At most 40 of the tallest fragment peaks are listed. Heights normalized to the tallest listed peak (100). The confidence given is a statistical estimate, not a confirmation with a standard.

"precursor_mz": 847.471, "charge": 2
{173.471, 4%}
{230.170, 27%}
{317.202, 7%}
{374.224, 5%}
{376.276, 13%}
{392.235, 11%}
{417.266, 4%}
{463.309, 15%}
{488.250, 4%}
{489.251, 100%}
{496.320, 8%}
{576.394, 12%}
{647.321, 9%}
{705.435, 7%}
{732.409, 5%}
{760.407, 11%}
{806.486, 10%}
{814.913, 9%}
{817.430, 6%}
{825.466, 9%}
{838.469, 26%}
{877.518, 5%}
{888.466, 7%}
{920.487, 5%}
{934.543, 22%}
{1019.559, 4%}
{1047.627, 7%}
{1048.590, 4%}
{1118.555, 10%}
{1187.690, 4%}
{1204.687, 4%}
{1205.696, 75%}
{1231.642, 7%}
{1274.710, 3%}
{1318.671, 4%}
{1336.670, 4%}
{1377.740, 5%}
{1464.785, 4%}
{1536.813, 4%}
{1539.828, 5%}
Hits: {"[TMT6plex]-SGN[Deamidated]GTIGATELSK[TMT6plex]": "almost certain"}
Modified residues: a TMT 6/10/11-plex tag on the N-terminus, deamidation on N3 and a TMT 6/10/11-plex tag on K13
Elemental formula: C66[13C]8H126N16[15N]2O26
Matched intensity: 82%
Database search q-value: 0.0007
Peak assignments: y1 = 376.276; y2 = 463.309; y3 = 576.394; y4 = 705.435; y5 = 806.486; y6 = 877.518; y7 = 934.543; y8 = 1047.627; y10 = 1205.696; y12 = 1377.740; b1 = 317.202; b2 = 374.224; b3 = 489.251; b5 = 647.321; b6 = 760.407; b7 = 817.430; b8 = 888.466; b10 = 1118.555; b11 = 1231.642; b12 = 1318.671; y10-H2O = 1187.690; a6 = 732.409; prec-H2O^2 = 838.469; intact tag = 230.170

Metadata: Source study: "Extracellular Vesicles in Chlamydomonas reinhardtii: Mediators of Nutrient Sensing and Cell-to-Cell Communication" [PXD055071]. Biological source: Chlamydomonas reinhardtii. Sample conditions: material: extracellular vesicles from culture medium. Proteins were proteolysed with trypsin. How were the spectra acquired? On Orbitrap Fusion, using HCD.